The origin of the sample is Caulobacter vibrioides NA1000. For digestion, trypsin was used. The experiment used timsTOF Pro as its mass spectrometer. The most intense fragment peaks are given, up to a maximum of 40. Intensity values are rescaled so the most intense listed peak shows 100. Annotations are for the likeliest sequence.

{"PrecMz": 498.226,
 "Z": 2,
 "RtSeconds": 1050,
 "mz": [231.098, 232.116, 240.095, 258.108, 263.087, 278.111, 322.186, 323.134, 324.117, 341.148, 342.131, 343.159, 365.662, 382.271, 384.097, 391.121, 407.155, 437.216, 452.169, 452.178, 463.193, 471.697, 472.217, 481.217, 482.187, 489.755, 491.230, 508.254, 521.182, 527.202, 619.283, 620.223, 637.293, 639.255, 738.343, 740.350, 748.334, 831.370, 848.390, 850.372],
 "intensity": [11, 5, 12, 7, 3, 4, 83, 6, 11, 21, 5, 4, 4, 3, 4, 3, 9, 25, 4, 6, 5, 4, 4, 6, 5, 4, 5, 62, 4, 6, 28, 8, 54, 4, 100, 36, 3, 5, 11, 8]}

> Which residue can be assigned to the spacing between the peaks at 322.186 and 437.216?
The match is aspartate (D): gap 115.030, residue mass 115.027.

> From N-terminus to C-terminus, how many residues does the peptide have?
Residues: 8.

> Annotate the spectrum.
  231.098 internal-TE
  240.095 b2-H2O
  258.108 b2
  322.186 y2
  341.148 b3-H2O
  342.131 b3-NH3
  437.216 y3
  491.230 y4-NH3
  508.254 y4
  619.283 y5-H2O
  637.293 y5
  738.343 y6
  848.390 y7-H2O

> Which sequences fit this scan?
  EQTEADFR [0.99]